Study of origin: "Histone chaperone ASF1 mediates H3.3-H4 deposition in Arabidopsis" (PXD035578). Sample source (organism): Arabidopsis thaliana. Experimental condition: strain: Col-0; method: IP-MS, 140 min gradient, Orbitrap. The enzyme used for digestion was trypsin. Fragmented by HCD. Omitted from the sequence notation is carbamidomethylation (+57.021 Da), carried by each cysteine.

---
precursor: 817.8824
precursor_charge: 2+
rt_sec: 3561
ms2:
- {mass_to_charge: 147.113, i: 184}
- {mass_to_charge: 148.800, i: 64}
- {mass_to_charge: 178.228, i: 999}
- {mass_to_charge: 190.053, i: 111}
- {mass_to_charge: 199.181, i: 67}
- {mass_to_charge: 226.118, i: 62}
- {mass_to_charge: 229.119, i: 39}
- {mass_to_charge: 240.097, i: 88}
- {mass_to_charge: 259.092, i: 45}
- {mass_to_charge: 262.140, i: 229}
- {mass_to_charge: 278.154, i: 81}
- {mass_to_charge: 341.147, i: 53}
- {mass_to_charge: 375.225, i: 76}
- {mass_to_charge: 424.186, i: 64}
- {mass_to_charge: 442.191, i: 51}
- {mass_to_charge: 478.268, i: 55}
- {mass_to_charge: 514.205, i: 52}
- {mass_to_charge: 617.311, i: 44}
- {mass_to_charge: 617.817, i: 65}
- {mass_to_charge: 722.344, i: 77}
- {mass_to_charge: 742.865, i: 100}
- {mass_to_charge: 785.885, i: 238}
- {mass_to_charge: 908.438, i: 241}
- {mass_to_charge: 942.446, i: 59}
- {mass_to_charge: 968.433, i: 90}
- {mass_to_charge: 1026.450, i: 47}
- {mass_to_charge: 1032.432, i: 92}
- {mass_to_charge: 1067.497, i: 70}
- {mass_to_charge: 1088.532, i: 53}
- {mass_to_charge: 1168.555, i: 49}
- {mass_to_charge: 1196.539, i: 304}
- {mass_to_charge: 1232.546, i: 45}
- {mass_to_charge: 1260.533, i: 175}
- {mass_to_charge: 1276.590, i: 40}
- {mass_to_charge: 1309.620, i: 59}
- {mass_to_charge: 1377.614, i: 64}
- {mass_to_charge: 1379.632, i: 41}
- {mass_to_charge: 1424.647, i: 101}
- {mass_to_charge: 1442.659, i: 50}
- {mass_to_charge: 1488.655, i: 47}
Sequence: [Acetyl]-M[Oxidation]EEVAREEVEIDK
Estimated confidence: 0.90
Next best: none in contention
PTMs: acetylation on the N-terminus and oxidation on M1 | Monoisotopic mass: 1633.7505 Da | Intensity explained: 41%
Annotated peaks:
mz,ion
1196.54,b10-CH4SO
785.89,p-CH4SO 2+
262.14,y2
147.11,y1
1260.53,b10
190.05,b1
1424.65,b12-CH4SO
1032.43,b8
968.43,b8-CH4SO
375.23,y3
1067.50,b9-CH4SO
1309.62,b11-CH4SO
1488.66,b12
1232.55,a10